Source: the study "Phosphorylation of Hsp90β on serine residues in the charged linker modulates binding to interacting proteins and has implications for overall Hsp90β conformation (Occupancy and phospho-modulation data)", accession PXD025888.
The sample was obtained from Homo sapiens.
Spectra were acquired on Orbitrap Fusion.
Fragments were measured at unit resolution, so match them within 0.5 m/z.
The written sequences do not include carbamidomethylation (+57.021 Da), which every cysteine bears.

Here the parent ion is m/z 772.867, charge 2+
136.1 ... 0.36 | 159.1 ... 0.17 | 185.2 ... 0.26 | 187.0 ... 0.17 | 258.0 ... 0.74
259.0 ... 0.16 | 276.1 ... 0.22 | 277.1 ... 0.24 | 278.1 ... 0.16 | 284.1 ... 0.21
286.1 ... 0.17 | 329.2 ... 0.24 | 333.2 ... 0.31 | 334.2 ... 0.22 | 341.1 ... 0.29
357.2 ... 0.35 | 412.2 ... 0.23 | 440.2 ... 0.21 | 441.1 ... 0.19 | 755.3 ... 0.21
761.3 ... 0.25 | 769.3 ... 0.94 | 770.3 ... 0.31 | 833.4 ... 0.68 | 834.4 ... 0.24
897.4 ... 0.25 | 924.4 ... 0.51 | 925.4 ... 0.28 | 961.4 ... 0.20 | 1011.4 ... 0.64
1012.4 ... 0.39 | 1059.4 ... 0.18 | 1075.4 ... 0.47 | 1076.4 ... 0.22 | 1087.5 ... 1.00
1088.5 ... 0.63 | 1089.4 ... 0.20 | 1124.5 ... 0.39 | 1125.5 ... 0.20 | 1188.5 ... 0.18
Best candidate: AGEVINQPMM(+15.99)MAAR(+10.01) (0.50) / AGEVINQPM(+15.99)MMAAR(+10.01) (0.30) / AGEVINQPMMM(+15.99)AAR(+10.01) (0.20)
Peak assignments for the leading candidate: 185.2 is y1+, 258.0 is b3+, 329.2 is a4+, 357.2 is b4+, 440.2 is y4-H2O+, 833.4 is y7+, 834.4 is y7+ iso1, 961.4 is y8+, 1075.4 is y9+, 1076.4 is y9+ iso1, 1087.5 is b10+, 1088.5 is b10+ iso1, 1188.5 is y10+